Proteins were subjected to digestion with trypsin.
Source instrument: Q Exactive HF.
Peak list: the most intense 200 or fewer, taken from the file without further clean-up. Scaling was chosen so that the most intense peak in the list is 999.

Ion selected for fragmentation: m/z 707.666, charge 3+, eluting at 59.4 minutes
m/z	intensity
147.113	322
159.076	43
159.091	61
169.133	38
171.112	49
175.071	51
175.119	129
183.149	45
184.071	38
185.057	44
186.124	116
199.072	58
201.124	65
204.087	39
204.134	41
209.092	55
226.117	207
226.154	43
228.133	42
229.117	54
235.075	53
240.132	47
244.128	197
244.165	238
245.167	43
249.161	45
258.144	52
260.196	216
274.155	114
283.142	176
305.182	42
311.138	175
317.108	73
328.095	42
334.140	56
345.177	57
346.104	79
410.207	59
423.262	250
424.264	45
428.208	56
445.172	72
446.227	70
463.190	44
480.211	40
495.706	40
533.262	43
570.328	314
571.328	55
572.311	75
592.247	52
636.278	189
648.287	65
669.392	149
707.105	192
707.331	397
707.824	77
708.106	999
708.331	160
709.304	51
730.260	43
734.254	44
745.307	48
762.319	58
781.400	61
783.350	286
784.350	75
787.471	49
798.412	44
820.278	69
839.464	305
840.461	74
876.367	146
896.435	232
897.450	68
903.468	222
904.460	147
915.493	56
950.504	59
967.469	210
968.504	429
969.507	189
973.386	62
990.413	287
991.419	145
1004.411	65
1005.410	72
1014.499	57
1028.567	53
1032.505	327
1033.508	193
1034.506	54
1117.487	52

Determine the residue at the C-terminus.
Residue: lysine (K).

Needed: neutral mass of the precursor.
2119.976 Da, from (m/z − 1.00728) × 3.

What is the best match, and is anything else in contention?
DKTTSDNNNVESM(+15.99)VFYLK (prob. 99%)

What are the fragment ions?
147.113 is y1, 260.196 is y2, 423.262 is y3, 570.328 is y4, 669.392 is y5, 903.468 is y7, 1032.505 is y8, 244.128 is b2, 345.177 is b3, 446.227 is b4, 533.262 is b5, 648.287 is b6, 762.319 is b7, 876.367 is b8, 990.413 is b9, 495.706 is b9++, 839.464 is y7-CH4SO, 968.504 is y8-CH4SO, 1014.499 is y8-H2O, 226.117 is b2-H2O, 428.208 is b4-H2O, 745.307 is b7-NH3, 973.386 is b9-NH3, 317.108 is internal SDN, 334.140 is internal SM(+15.99)V, 410.207 is internal VFY, 424.264 is y3 iso1, 571.328 is y4 iso1, 840.461 is y7-CH4SO iso1, 969.507 is y8-CH4SO iso1, 991.419 is b9 iso1, 1033.508 is y8 iso1, 1034.506 is y8 iso2

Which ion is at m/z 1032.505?
The m/z 1032.505 peak is y8, meaning the last 8 residues (ESMVFYLK), charge 1+.